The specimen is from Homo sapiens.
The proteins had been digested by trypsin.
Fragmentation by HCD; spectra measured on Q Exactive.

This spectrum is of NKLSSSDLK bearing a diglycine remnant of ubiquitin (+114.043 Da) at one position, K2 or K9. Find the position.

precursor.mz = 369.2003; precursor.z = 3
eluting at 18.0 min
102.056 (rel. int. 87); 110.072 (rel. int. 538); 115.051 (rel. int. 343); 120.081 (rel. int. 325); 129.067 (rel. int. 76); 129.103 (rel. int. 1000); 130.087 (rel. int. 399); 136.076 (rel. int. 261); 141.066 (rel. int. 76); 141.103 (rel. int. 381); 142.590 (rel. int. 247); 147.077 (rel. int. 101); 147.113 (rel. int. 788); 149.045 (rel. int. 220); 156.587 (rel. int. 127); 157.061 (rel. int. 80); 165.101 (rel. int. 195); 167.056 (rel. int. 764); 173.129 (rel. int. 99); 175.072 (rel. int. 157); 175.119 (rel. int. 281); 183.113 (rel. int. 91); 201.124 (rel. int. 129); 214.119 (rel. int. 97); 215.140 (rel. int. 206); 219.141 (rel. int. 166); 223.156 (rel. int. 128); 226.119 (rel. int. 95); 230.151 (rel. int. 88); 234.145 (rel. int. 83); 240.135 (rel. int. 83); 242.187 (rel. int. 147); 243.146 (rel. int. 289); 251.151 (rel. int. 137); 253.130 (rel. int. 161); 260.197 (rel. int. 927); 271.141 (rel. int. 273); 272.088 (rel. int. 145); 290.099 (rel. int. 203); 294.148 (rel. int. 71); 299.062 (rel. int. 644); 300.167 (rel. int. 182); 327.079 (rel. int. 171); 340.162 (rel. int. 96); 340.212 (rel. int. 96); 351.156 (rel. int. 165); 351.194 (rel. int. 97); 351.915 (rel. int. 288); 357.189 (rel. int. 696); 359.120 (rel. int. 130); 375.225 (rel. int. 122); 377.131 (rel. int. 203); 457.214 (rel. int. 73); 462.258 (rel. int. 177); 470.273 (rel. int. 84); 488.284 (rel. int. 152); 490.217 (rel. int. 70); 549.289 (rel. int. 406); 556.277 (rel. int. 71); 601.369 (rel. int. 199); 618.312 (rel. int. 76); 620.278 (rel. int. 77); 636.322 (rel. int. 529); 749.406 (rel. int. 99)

site: K2 | peptide: NK[GG]LSSSDLK. Compatible with y1 at 147.113, y2 at 260.197 and b2 at 357.189: K2. Not compatible: K9.

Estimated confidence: firm
Annotated peaks: 129.103 [y1-H2O]; 260.197 [y2]; 147.113 [y1]; 357.189 [b2]; 636.322 [y6]; 549.289 [y5]; 130.087 [y1-NH3]; 377.131 [internal-SSSD]; 290.099 [internal-SSD]; 462.258 [y4]; 242.187 [y2-H2O]; 272.088 [internal-SSD-H2O]; 375.225 [y3]; 749.406 [y7]; 340.162 [b2-NH3]; 470.273 [b3]; 618.312 [y6-H2O]